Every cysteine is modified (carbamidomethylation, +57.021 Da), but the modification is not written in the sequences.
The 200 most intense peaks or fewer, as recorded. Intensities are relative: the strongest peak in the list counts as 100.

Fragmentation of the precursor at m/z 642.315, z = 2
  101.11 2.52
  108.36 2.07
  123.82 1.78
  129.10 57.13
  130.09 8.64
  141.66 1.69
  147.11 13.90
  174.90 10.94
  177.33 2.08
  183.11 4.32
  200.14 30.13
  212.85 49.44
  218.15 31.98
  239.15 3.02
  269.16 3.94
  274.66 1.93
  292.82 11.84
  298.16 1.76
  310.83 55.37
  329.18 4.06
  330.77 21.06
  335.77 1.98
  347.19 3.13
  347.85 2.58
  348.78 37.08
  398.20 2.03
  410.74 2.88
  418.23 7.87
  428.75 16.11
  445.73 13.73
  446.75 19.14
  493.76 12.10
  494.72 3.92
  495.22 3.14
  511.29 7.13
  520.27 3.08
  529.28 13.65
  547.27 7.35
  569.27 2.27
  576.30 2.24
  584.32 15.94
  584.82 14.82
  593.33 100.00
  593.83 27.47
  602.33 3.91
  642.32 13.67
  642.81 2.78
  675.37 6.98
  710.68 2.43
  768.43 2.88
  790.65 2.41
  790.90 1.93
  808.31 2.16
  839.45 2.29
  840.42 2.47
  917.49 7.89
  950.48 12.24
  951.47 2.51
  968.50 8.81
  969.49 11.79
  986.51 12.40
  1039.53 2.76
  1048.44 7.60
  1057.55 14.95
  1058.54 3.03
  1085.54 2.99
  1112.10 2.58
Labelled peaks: y1 (147.11); y2 (218.15); y3 (347.19); y4 (418.23); y5 (547.27); y6 (675.37); y8 (917.49); b2 (200.14); y1-H2O (129.10); y1-NH3 (130.09); y3-H2O (329.18); y9-H3PO4 (986.51); y9-H3PO4 2+ (493.76); y10-H3PO4 (1057.55); y10-H3PO4 2+ (529.28); b2-NH3 (183.11); b3-H3PO4 (269.16); b4-H3PO4 (398.20); b5-H3PO4 (511.29); b7-H3PO4 (768.43); b8-H3PO4 (839.45); b9-H3PO4 (968.50); b10-H3PO4 (1039.53); b10-H3PO4 2+ (520.27); a1 (101.11); prec-H3PO4 2+ (593.33); prec 2+ (642.32); prec-H3PO4 2+ iso1 (593.83)
Sequence: KAS[Phospho]EIKEAEAK (99%)
Modifications: phosphorylation on S3; Formula: C51H91N14O22P; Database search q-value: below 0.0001; Measured neutral mass: 1282.615 Da

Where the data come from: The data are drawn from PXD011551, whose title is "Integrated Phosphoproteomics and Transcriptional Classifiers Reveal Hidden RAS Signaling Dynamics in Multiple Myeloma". The analysed material came from Homo sapiens. Sample details: health: multiple myeloma; strain: AMO-1; extract: phosphopeptide enrichment (Fe3+-IMAC). Digested with trypsin. Precursors were fragmented using HCD; instrument: Q Exactive Plus.